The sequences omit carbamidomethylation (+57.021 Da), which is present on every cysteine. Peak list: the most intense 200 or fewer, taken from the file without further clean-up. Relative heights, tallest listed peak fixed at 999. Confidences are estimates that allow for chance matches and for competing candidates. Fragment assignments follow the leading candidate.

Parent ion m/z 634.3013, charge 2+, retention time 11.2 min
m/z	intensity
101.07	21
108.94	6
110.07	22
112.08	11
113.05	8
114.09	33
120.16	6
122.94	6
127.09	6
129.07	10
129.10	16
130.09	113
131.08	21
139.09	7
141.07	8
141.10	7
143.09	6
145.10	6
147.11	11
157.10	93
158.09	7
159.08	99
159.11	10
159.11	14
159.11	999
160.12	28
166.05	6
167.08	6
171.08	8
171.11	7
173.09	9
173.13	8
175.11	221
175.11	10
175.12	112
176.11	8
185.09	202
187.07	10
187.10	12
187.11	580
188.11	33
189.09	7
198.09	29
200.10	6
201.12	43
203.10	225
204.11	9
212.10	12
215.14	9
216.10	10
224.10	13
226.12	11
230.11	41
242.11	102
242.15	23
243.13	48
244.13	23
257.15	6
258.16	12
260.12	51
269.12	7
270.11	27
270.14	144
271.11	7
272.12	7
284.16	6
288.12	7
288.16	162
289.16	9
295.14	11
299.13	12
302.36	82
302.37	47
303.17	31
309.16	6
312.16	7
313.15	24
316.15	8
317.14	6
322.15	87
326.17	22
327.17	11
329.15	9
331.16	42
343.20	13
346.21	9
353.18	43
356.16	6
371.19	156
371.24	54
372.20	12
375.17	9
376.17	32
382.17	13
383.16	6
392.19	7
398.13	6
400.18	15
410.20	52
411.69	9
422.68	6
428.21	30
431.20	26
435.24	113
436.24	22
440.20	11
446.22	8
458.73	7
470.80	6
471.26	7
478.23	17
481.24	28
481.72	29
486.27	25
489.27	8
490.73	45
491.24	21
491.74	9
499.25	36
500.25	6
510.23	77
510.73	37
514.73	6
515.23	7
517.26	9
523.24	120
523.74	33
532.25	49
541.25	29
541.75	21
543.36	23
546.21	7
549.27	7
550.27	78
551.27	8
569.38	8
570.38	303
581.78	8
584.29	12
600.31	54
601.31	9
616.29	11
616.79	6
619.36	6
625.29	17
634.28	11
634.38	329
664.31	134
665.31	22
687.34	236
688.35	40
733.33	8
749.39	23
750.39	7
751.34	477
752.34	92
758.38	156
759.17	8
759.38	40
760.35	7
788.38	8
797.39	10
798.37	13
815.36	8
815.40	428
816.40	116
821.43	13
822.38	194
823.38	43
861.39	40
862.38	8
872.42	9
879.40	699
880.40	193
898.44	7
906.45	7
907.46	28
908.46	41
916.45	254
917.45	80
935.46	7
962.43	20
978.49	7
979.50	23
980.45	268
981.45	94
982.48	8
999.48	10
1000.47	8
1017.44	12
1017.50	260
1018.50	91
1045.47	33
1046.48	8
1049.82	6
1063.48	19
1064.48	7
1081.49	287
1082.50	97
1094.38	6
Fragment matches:
101.07	GA-28 internal
129.07	GA internal
131.08	TG-28 internal
141.07	TG-18 internal
158.09	y1-17
159.08	TG internal
159.11	a2
160.12	a2 isotope
173.13	VT-28 internal
175.11	TT-28 internal
175.12	y1
176.11	TT-28 internal isotope
185.09	TT-18 internal
187.11	b2
188.11	b2 isotope
198.09	GAS-18 internal
201.12	VT internal
203.10	TT internal
204.11	TT internal isotope
212.10	TGA-18 internal
216.10	GAS internal
230.11	TGA internal
242.11	TTG-18 internal
258.16	y2-64
260.12	TTG internal
270.14	b3-18
288.16	b3
289.16	b3 isotope
317.14	TGAS internal
322.15	y2
331.16	TTGA internal
371.19	b4-18
371.24	y3-64
372.20	b4-18 isotope
376.17	y6^2+
411.69	y7^2+
428.21	b5-18
431.20	y8-18^2+
435.24	y3
436.24	y3 isotope
440.20	y8^2+
446.22	b5
458.73	y9-64^2+
481.72	y9-18^2+
486.27	y4-64
489.27	a6
490.73	y9^2+
499.25	b6-18
517.26	b6
541.25	y10^2+
541.75	y10^2+ isotope
550.27	y4
551.27	y4 isotope
581.78	y11-18^2+
600.31	y5-64
601.31	y5-64 isotope
625.29	precursor-18^2+
664.31	y5
665.31	y5 isotope
687.34	y6-64
688.35	y6-64 isotope
733.33	y6-18
751.34	y6
752.34	y6 isotope
758.38	y7-64
759.38	y7-64 isotope
815.40	y8-64
816.40	y8-64 isotope
822.38	y7
823.38	y7 isotope
861.39	y8-18
862.38	y8-17
879.40	y8
880.40	y8 isotope
916.45	y9-64
917.45	y9-64 isotope
962.43	y9-18
980.45	y9
981.45	y9 isotope
1017.50	y10-64
1018.50	y10-64 isotope
1063.48	y10-18
1064.48	y10-18 isotope
1081.49	y10
1082.50	y10 isotope
Candidate sequences:
  SVTTGASNDIM(ox)R, confident, 99%
PTMs: oxidation on M11 | Calculated mass: 1266.5874 Da | Precursor mass error: +0.5 ppm | Matched intensity: 77% | Backbone bonds with an ion: 10 of 11 | Cleavage: one end was not made by the enzyme | Residues whose order the peaks leave open: S1-V2

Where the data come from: The biological material was derived from Legionella pneumophila. The proteins were cleaved with trypsin. Precursors were fragmented using HCD; instrument: Q Exactive.